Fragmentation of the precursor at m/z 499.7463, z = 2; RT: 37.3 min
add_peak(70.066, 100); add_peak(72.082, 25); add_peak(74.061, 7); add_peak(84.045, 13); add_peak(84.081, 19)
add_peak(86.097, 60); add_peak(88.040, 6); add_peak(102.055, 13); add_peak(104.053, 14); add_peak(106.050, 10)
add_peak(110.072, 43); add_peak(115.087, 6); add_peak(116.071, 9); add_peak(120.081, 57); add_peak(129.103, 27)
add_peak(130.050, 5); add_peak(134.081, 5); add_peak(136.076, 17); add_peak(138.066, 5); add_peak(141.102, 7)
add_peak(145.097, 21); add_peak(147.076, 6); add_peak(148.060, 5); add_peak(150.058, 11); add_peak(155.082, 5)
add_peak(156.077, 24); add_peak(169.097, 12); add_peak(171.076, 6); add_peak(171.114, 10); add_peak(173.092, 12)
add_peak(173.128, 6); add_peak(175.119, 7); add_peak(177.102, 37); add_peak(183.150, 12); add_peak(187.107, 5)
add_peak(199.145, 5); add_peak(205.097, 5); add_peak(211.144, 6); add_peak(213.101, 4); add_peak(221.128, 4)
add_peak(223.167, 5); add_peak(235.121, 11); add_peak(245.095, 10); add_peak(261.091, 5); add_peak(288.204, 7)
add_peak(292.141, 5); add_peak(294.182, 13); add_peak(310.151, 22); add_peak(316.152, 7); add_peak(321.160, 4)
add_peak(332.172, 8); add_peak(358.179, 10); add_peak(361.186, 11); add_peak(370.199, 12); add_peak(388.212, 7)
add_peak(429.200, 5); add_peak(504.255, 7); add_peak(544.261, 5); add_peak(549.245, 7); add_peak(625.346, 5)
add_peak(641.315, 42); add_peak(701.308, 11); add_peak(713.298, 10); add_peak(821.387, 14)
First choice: M[+15.9949]PLPPHPGH
Chance of being right: 0.99
Calculated mass: 997.4804 Da
Error: -2.3 ppm
Matched intensity: 43%
Cleavages seen: 6 of 8
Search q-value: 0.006
Precursor neutral mass: 997.478 Da
Order not fixed by the main ion series: M1-P2, P5-H6
Annotation: immonium P 70.066 | immonium L/I 86.097 | immonium H 110.072 | y6+ 641.315 | y1+ 156.077 | y3+ 310.151 | immonium M 104.053 | b3-CH4SO+ 294.182 | b3+ 358.179 | b2+ 245.095 | int PPH 332.172 | y4-H2O+ 429.200 | b6-CH4SO+ 625.346 | y5+ 544.261 | y3-H2O+ 292.141 | y1-H2O+ 138.066 | y6++ 321.160 | y2+ 213.101

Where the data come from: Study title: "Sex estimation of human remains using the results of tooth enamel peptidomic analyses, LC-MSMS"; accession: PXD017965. Sampled organism(s): Homo sapiens. Recorded for this sample: material: tooth enamel (archaeological remains). Which protease was used? None; the peptides were measured undigested. The instrument used was Q Exactive.